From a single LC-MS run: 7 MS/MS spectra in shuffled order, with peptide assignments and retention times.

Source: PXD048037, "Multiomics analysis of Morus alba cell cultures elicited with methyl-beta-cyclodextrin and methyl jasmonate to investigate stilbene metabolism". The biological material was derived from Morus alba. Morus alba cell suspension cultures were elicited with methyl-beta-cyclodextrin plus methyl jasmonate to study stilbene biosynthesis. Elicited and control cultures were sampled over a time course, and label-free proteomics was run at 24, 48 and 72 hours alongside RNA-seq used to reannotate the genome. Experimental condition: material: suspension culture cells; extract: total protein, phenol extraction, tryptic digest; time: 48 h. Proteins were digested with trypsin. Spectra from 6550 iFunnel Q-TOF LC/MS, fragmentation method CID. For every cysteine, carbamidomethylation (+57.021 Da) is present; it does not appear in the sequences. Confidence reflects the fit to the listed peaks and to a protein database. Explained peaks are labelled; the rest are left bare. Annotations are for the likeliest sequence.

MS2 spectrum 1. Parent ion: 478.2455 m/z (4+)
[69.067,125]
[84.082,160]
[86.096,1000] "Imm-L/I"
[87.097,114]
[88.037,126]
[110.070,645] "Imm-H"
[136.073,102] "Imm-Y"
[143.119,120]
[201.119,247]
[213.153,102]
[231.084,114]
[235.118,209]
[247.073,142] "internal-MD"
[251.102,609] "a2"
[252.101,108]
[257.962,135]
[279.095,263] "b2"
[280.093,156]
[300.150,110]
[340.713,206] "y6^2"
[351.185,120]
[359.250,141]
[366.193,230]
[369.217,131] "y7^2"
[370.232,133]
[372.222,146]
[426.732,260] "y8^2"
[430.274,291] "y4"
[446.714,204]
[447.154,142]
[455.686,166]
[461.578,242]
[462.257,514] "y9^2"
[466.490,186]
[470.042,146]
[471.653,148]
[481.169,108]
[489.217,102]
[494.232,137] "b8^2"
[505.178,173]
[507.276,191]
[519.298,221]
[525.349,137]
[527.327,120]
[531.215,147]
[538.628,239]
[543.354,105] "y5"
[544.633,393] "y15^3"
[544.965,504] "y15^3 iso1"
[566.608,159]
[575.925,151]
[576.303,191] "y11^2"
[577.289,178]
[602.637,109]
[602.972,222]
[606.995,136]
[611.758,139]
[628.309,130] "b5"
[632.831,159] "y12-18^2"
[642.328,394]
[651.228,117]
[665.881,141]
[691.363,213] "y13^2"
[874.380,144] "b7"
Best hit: DYIHVMDLADGHIAALR (confidence 99%)
Retention time: 74.6 min

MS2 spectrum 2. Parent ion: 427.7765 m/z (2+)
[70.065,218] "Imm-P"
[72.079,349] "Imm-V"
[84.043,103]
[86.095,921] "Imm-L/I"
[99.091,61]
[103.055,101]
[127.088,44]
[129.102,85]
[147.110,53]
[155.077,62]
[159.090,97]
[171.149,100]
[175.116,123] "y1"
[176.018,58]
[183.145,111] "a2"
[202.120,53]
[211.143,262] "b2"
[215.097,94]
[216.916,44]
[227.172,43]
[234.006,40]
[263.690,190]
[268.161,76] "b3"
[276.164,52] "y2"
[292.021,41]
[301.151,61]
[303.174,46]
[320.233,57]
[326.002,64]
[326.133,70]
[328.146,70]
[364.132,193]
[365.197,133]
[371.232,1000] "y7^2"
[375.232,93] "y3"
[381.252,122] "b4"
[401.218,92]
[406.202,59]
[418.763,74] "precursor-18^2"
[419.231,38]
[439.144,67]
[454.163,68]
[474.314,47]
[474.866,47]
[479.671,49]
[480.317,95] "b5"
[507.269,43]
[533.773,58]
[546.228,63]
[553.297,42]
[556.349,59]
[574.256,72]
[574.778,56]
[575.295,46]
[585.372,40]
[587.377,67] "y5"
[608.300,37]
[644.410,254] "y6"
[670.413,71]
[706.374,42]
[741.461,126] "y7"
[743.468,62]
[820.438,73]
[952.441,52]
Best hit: IPGLVVTR (confidence 99%)
Retention time: 44.9 min

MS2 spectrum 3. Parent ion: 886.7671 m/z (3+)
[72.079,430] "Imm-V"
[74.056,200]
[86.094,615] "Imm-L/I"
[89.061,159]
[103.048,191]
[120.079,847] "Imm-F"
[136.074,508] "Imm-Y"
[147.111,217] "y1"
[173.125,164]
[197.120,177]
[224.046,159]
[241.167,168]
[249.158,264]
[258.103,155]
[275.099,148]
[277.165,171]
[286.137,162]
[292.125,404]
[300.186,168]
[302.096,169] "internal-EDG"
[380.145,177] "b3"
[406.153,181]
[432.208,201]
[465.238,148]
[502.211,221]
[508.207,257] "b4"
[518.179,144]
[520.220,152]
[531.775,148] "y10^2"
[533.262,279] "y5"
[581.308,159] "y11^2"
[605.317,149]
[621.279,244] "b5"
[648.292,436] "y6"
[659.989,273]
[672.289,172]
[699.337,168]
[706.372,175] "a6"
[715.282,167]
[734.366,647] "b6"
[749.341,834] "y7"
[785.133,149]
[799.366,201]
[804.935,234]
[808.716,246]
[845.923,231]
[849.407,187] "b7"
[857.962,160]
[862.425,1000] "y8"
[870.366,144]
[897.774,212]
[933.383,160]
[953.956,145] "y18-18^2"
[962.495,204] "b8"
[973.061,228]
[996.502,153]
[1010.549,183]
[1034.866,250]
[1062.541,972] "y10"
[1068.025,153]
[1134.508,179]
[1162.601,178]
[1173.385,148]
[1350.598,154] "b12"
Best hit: TDYQLIDISEDGFVSLLTDNGNTK (confidence 99%)
Retention time: 102.4 min

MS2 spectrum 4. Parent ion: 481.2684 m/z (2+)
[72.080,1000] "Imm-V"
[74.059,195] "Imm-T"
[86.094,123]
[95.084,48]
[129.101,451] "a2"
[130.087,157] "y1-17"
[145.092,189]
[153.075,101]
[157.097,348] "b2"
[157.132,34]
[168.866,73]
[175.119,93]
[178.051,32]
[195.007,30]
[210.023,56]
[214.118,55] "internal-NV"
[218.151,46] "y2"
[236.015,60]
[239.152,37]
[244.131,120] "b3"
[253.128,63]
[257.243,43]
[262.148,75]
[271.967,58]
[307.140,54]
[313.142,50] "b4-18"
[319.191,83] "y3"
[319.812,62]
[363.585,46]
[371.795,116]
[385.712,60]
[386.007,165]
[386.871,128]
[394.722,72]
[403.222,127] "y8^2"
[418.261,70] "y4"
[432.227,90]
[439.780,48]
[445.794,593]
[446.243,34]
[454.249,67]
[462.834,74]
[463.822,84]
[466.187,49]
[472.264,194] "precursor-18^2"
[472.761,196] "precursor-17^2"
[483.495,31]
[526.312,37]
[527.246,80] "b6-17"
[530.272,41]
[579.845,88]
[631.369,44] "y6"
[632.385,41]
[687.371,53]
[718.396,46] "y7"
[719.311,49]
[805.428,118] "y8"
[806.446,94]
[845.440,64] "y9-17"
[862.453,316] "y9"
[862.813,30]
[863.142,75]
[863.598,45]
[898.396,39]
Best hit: VGSSNVVTAK (confidence 99%)
Retention time: 13.6 min

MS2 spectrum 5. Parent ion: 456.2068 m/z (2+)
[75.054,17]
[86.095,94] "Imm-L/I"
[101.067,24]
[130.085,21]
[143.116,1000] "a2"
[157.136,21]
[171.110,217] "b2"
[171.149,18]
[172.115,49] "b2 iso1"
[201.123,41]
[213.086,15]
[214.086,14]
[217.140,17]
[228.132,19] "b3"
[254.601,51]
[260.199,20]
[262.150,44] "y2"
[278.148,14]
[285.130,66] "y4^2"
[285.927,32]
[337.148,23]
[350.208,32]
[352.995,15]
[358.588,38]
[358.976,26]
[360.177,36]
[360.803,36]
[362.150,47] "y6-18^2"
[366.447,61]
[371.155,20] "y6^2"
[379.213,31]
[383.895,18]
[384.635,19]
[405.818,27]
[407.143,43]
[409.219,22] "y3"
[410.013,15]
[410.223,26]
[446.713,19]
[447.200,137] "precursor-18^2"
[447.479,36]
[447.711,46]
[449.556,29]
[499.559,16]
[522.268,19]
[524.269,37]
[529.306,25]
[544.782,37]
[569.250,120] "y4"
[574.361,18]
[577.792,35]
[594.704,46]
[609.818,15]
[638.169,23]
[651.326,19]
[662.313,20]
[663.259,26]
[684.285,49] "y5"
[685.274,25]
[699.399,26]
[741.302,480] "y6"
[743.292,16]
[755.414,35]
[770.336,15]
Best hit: GIGDCFSR (confidence 98%)
Retention time: 28.8 min

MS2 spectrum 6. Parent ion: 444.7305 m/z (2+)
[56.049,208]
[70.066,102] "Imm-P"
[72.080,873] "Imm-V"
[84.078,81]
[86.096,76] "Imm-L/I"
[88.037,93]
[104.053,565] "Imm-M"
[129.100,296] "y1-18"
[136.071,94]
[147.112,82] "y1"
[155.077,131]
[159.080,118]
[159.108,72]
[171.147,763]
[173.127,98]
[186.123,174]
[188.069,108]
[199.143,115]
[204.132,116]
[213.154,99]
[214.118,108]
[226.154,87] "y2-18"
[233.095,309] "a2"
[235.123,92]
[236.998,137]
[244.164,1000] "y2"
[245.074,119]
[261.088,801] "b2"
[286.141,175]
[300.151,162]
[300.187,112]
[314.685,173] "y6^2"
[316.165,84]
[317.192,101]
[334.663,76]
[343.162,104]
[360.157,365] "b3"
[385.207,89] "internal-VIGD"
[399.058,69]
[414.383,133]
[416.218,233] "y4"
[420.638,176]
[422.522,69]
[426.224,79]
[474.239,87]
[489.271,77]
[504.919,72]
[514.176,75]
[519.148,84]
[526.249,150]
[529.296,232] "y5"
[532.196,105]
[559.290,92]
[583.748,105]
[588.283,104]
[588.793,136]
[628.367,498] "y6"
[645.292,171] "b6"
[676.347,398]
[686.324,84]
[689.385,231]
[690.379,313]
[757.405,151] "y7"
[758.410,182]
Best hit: MEVIGDPK (confidence 99%)
Retention time: 29.1 min

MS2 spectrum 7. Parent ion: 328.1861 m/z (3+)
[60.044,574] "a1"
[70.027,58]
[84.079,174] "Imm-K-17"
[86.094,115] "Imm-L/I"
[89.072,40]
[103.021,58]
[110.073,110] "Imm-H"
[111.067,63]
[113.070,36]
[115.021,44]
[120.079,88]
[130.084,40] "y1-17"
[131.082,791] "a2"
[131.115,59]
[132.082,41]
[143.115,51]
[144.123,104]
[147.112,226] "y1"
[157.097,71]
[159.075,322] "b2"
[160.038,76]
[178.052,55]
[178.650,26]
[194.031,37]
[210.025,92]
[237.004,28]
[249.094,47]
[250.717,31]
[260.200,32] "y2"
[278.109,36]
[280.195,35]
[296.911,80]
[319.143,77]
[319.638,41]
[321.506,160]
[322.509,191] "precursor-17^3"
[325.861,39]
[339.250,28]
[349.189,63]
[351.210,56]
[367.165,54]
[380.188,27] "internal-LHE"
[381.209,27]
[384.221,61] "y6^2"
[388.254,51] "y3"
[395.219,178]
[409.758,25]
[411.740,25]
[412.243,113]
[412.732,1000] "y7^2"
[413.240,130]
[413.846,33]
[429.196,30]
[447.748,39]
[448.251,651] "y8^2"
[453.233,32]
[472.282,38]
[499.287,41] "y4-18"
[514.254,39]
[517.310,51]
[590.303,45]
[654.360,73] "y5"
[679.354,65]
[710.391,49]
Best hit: SAGLHEQIK (confidence 90%)
Retention time: 14.0 min